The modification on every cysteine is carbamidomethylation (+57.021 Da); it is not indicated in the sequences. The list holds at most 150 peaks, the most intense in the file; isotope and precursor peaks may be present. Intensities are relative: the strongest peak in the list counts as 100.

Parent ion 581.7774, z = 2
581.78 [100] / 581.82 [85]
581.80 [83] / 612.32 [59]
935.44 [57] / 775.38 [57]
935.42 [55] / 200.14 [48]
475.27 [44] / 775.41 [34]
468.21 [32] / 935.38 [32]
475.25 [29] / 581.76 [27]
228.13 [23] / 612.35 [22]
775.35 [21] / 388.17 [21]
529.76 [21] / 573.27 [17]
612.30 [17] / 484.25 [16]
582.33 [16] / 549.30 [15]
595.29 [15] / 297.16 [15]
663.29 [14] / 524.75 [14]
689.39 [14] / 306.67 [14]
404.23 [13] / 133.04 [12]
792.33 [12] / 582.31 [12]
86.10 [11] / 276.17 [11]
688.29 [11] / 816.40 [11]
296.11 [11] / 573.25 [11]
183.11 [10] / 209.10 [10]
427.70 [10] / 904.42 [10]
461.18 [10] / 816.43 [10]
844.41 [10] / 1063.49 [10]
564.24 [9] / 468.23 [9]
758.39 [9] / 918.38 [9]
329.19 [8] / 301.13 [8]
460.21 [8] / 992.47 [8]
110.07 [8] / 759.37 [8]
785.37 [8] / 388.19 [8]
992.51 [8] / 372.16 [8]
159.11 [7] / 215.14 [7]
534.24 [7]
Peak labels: 86.10 = imm L/I; 110.07 = imm H; 133.04 = imm C(cam); 200.14 = a2; 228.13 = b2; 276.17 = y2; 306.67 = y5^2; 372.16 = internal YHA; 388.17 = b3; 388.19 = y6^2; 404.23 = y3; 468.21 = y7^2; 524.75 = y8^2; 573.25 = precursor-NH3^2; 581.78 = precursor^2; 595.29 = y5-NH3; 612.32 = y5; 688.29 = b5; 775.38 = y6; 918.38 = y7-NH3; 935.42 = y7
ID: NLCYHAQTR (99%)
Elemental formula: C48H75N17O15S
Mass error: +4.6 ppm
Share of listed intensity explained: 40%
Cleavages seen: 7 of 8
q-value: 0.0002
From protein: E3 ubiquitin-protein ligase HUWE1 (HUWE1, Q7Z6Z7)
Residues: 3211-3219
Neutral mass: 1161.540 Da

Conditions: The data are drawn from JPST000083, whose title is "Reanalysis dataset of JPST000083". Source species: Homo sapiens. The sample: strain: 414C2 induced pluripotent stem cell line; material: cells. The protease used was trypsin. For these measurements the instrument was TripleTOF 5600.